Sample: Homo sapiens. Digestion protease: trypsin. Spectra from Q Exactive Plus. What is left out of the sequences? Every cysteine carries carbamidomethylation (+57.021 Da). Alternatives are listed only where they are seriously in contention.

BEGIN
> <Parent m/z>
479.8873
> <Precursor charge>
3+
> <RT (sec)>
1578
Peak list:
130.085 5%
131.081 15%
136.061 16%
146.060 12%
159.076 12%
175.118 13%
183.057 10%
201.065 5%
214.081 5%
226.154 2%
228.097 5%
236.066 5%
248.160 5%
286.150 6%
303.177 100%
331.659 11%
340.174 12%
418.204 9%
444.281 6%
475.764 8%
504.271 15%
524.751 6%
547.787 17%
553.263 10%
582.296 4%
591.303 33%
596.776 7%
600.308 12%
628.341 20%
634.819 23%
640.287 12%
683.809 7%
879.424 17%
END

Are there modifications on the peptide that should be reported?
Yes, it carries phosphorylation on S8.

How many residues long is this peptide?
The peptide is 13 residues long.

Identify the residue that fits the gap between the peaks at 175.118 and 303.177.
The spacing of 128.059 matches glutamine (Q), whose residue mass is 128.059.

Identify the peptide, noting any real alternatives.
1. ASSSGPRS[+79.9663]PLDQR	very high

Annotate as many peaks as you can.
131.081 a2, 159.076 b2, 175.118 y1, 228.097 b3-H2O, 286.150 y2-NH3, 303.177 y2, 418.204 y3, 475.764 y8-H3PO4^2, 504.271 y9-H3PO4^2, 524.751 y8^2, 547.787 y10-H3PO4^2, 553.263 y9^2, 591.303 y11-H3PO4^2, 596.776 y10^2, 628.341 y5, 634.819 y12-H3PO4^2, 640.287 y11^2, 683.809 y12^2

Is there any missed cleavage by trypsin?
1 missed, following R7.

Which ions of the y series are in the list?
y1, y2, y3, y5, y8, y9, y10, y11 and y12.

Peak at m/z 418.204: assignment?
The ion observed at m/z 418.204 is y3. It represents the last 3 residues (DQR), charge 1+.

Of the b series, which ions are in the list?
b2.